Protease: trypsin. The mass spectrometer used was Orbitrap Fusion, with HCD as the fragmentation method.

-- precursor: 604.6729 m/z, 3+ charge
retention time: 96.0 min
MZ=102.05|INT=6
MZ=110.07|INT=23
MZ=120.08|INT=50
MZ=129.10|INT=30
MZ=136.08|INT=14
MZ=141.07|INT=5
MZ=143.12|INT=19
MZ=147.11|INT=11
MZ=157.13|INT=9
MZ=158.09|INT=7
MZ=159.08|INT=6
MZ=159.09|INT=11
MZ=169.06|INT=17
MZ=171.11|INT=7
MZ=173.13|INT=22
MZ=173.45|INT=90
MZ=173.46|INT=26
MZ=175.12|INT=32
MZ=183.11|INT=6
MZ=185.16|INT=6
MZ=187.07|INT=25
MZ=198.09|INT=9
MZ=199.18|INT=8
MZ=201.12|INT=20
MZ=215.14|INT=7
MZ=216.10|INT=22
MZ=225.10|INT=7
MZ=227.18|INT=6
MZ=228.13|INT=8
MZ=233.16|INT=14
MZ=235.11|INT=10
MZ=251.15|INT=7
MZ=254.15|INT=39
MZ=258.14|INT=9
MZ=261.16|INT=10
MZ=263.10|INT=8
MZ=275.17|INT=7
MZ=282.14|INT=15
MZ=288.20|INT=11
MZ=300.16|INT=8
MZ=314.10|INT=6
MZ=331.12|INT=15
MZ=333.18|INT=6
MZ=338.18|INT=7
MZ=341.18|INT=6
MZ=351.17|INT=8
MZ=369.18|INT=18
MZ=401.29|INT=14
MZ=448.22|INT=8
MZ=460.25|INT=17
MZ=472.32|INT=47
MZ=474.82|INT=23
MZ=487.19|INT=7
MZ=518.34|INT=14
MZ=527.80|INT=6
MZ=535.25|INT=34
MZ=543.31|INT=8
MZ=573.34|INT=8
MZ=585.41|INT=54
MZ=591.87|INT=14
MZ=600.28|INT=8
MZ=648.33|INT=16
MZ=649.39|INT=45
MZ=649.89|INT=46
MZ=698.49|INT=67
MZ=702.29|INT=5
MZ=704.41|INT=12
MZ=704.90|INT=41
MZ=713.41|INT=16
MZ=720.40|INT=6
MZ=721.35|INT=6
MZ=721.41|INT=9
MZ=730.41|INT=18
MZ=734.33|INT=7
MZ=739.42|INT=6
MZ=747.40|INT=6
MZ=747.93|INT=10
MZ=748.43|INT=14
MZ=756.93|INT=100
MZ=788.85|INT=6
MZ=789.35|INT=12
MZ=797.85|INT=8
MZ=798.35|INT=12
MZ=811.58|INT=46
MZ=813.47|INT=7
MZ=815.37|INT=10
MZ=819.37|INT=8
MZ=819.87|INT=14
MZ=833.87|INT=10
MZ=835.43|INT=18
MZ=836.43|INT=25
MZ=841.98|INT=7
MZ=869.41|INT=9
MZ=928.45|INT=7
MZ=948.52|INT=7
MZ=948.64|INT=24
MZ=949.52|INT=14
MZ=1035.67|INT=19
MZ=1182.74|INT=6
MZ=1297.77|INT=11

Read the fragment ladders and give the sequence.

The 3+ precursor at m/z 604.6729 corresponds to a neutral mass of 1810.997 Da.

Take water plus a proton (19.018) as the start and read the y series from the C-terminus:
y1 175.12: +156.10 = R
y2 288.20: +113.08 = L/I
y3 401.29: +113.09 = L/I
y4 472.32: +71.03 = A
y5 585.41: +113.09 = L/I
y6 698.49: +113.08 = L/I
y7 811.58: +113.09 = L/I
y8 948.64: +137.06 = H
y9 1035.67: +87.03 = S
y10 1182.74: +147.07 = F
y11 1297.77: +115.03 = D
Step from the final y ion to the whole peptide (MH+): 514.23 = a stretch of undetermined residues

b ions: N-terminus first, starting mass one proton (1.007):
b? 187.07: +186.06 = a gap, perhaps W, or A + D, or E + G
b? 300.16: +113.09 = L/I

From b 300.16, y 1297.77 and the neutral mass: 215.08 = a gap, perhaps N + T, or Q + S

Result: [gap 186.06]L[gap 215.08]DFSHLLLALLR, incomplete where a mass is shown. Each L may be isoleucine.

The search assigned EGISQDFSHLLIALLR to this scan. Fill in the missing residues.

186.06: EG, 186.064 by calculation
215.08: SQ, 215.091 by calculation
Its calculated mass is 1810.994 Da, and the precursor gives 1810.997.

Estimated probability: 0.99
Labelled peaks:
  102.05 a1
  110.07 imm H
  120.08 imm F
  143.12 int. GI-CO
  158.09 y1-NH3
  159.08 a2
  169.06 b2-H2O
  171.11 int. GI
  173.13 int. IS-CO
  175.12 y1
  183.11 int. IS-H2O
  187.07 b2
  198.09 int. SQ-H2O
  199.18 int. LL-CO
  201.12 int. IS
  216.10 int. SQ
  225.10 int. SH
  227.18 int. LL
  235.11 int. FS
  251.15 int. HL
  258.14 int. GIS
  263.10 int. DF
  282.14 b3-H2O
  288.20 y2
  300.16 b3
  331.12 int. SQD
  338.18 int. SHL
  369.18 b4-H2O
  401.29 y3
  472.32 y4
  474.82 y8++
  487.19 int. DFSH
  518.34 y9++
  585.41 y5
  591.87 y10++
  649.39 y11++
  649.89 y11++ 13C
  698.49 y6
  704.41 y12-H2O++
  704.90 y12-NH3++
  713.41 y12++
  747.93 y13-H2O++
  748.43 y13-H2O++ 13C
  756.93 y13++
  811.58 y7
  813.47 y14++
  841.98 y15++
  948.64 y8
  1035.67 y9
  1182.74 y10
  1297.77 y11
Probable second peptide in the scan: IFATVQSLLDFINAQK (3+, m/z 603.34): y1 147.11, b2 261.16, y2 275.17, y4 460.25, y5 573.34, y6 720.40, b7 747.40, y7 835.43, y8 948.52